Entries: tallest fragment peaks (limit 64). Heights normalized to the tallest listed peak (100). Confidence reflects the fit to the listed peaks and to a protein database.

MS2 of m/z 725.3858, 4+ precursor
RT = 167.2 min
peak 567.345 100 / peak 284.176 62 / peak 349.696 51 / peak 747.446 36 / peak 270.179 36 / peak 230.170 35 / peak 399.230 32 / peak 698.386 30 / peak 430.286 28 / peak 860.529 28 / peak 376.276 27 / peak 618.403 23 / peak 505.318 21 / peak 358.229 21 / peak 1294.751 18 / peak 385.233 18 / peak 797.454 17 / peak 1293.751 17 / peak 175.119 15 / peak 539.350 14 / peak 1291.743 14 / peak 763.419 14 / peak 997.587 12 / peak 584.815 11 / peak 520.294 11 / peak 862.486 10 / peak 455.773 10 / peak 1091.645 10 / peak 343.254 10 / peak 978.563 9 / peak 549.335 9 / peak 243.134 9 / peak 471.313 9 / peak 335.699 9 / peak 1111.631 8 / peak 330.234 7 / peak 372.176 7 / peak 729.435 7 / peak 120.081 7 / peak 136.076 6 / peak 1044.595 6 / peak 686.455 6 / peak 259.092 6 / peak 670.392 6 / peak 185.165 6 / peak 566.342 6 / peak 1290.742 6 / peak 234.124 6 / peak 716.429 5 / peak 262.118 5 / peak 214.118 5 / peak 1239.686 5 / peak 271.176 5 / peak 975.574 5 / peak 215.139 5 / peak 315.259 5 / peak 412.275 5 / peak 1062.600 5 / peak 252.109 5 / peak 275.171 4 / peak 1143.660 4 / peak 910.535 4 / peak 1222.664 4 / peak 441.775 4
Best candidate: [TMT6plex]-ISHMVIEEVNFMQNHLEIEK[TMT6plex]
Estimated probability: 99%
Molecular formula: C123[13C]8H210N30[15N]2O37S2
Mass error: -1.5 ppm
Cleavages seen: 16 of 19
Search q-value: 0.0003
Protein: Shootin-1 (SHTN1, A0MZ66)
Protein positions: 58-77
Measured neutral mass: 2897.514 Da
What each peak is: 120.081: imm. F, 214.118: int. VN, 215.139: int. IE-CO, 230.170: intact tag, 234.124: int. NF-CO, 243.134: int. IE, 252.109: int. NH, 259.092: int. EE, 262.118: int. NF, 275.171: b(3)-H2O^2, 284.176: b(3)^2, 315.259: a(1), 343.254: b(1), 349.696: b(4)^2, 372.176: int. IEE, 376.276: y(1), 399.230: b(5)^2, 412.275: b(2)-H2O, 430.286: b(2), 455.773: b(6)^2, 505.318: y(2), 520.294: b(7)^2, 539.350: a(3), 549.335: b(3)-H2O, 567.345: b(3), 584.815: b(8)^2, 618.403: y(3), 670.392: a(4), 698.386: b(4), 729.435: y(4)-H2O, 747.446: y(4), 797.454: b(5), 860.529: y(5), 910.535: b(6), 997.587: y(6), 1111.631: y(7), 1222.664: y(8)-NH3, 1239.686: y(8)

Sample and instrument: Sample organism: Homo sapiens. Sample details: material: lung tissue; clinical group: never-smoker lung adenocarcinoma without EGFR or ALK alteration; extract: tryptic peptides, high-pH reversed-phase fraction, global proteome; fraction: 20. The peptides result from digestion with trypsin. Spectra were acquired by HCD fragmentation; the instrument was Q Exactive.